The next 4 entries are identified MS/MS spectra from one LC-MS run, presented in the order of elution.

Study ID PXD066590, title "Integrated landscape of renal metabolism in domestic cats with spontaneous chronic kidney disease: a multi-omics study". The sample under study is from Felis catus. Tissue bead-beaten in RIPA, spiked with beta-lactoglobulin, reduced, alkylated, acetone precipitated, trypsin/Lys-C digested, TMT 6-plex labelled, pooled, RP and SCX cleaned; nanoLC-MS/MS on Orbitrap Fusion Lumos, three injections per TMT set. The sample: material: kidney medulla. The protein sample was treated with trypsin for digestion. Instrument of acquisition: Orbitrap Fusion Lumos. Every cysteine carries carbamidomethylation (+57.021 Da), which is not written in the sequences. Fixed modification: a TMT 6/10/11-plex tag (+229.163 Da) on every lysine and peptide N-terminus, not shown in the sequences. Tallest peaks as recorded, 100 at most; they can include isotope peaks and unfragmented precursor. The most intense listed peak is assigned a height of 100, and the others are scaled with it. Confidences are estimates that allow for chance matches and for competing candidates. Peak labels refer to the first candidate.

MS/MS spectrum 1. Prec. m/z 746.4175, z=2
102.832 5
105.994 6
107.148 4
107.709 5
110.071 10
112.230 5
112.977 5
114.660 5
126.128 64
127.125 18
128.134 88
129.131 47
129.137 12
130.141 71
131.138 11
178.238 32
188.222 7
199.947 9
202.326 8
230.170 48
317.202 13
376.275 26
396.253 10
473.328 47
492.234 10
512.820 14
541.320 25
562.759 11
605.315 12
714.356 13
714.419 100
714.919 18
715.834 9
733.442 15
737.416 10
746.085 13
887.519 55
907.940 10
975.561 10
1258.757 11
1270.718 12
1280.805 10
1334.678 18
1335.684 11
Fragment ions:
reporter ion 126.128
reporter ion 127.125
reporter ion 128.134
reporter ion 129.131
reporter ion 129.137
reporter ion 130.141
reporter ion 131.138
cleaved tag 230.170
a1 317.202
y1 376.275
y2 473.328
b2 492.234
b3-CH4SO 541.320
b3 605.315
precursor-CH4SO(2+) 714.419
precursor-CH4SO(2+) iso1 714.919
y4 733.442
precursor-H2O(2+) 737.416
y6 887.519
Plausible peptides:
  DM[+15.9949]LPGPYPK	confident
Modifications: oxidation on M2 | Formula: C63[13C]8H112N12[15N]2O18S | Protein: Complex I-ASHI (NMRK1, A0ABI7YWV1)

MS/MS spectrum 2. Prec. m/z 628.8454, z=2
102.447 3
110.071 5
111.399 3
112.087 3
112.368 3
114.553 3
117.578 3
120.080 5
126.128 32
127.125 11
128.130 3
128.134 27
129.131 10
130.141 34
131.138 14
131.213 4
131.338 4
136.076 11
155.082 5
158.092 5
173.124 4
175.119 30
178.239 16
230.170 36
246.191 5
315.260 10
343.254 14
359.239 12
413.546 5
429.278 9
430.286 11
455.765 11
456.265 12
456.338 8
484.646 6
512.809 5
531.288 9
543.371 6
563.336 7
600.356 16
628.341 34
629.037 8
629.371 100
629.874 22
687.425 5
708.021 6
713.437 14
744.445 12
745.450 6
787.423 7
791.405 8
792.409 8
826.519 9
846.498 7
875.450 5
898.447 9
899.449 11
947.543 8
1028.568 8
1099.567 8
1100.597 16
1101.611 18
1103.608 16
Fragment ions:
immonium R-NH3 112.087
reporter ion 126.128
reporter ion 127.125
reporter ion 128.130
reporter ion 128.134
reporter ion 129.131
reporter ion 130.141
reporter ion 131.138
immonium Y 136.076
y1-NH3 158.092
y1 175.119
cleaved tag 230.170
a1 315.260
b1 343.254
y3 359.239
y5 531.288
b3 563.336
b6 898.447
Plausible peptides:
  LGYYGDALR	fairly confident
Modifications: only the fixed ones | Formula: C55[13C]4H90N13[15N]O16 | Protein: Laminin subunit beta 1 (LAMB1, A0ABI7X5Y1)

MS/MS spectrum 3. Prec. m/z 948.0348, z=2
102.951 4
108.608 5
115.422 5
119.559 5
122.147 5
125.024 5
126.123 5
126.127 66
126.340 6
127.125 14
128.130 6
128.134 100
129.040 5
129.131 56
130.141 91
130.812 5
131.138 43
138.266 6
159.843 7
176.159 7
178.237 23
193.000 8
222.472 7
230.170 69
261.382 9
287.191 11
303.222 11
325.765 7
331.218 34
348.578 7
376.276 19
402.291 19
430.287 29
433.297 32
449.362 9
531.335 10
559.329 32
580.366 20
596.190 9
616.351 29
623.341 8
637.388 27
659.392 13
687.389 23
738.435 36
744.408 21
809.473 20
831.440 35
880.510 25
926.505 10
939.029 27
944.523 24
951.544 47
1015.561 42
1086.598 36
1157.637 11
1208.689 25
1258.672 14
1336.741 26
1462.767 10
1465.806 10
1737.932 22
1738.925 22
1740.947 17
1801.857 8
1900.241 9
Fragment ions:
reporter ion 126.123
reporter ion 126.127
reporter ion 127.125
reporter ion 128.130
reporter ion 128.134
reporter ion 129.131
reporter ion 130.141
reporter ion 131.138
cleaved tag 230.170
a1 303.222
b1 331.218
y1 376.276
a2 402.291
b2 430.287
y2 433.297
a3 531.335
b3 559.329
y3 580.366
b4 616.351
y4 637.388
a5 659.392
b5 687.389
y5 738.435
b6 744.408
y6 809.473
b7 831.440
y7 880.510
precursor-H2O(2+) 939.029
b8 944.523
y8 951.544
b9 1015.561
b10 1086.598
b11 1157.637
y11 1208.689
y13 1336.741
b14 1462.767
Plausible peptides:
  TVEGAGSIAAATGFGK	confident
Modifications: only the fixed ones | Formula: C78[13C]8H141N19[15N]2O26 | Protein: Alpha-synuclein (SNCA, A0ABI7Y1E3)

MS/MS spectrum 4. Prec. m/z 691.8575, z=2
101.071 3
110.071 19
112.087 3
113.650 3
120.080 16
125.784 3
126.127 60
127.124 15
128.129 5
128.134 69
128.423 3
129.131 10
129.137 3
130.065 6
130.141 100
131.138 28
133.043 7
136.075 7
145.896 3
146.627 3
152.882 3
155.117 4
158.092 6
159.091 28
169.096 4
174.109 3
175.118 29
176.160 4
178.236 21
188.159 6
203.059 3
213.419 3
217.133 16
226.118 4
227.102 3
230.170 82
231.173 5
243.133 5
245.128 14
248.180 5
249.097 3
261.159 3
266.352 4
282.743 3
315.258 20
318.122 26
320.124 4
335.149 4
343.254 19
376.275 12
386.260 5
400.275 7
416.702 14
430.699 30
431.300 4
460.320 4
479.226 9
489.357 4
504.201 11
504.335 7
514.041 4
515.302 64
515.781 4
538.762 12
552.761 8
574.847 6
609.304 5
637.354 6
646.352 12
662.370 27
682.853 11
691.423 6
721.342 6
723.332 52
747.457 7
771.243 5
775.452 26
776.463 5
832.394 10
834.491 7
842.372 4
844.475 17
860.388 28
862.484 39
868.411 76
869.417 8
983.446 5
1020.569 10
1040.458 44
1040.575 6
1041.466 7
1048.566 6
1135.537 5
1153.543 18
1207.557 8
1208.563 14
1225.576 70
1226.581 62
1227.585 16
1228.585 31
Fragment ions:
immonium R-NH3 112.087
immonium F 120.080
reporter ion 126.127
reporter ion 127.124
reporter ion 128.129
reporter ion 128.134
reporter ion 129.131
reporter ion 129.137
reporter ion 130.141
reporter ion 131.138
immonium C(cam) 133.043
y1-NH3 158.092
immonium W 159.091
y1 175.118
cleaved tag 230.170
cleaved tag iso1 231.173
internal FL 261.159
a1 315.258
y2-NH3 318.122
internal GDF 320.124
y2 335.149
b1 343.254
b2 400.275
y3-NH3 504.201
b3 515.302
b4 662.370
precursor-H2O(2+) 682.853
y5 721.342
a5 747.457
b5 775.452
a6 834.491
b6-H2O 844.475
b6 862.484
y6 868.411
y6 iso1 869.417
y7 983.446
a7 1020.569
y8 1040.458
y8 iso1 1041.466
b7 1048.566
Plausible peptides:
  IGDFLSWCR	confident
Modifications: only the fixed ones | Formula: C60[13C]4H96N15[15N]O16S | Protein: ADP-ribosyl cyclase/cyclic ADP-ribose hydrolase (BST1, A0ABI7YJ19)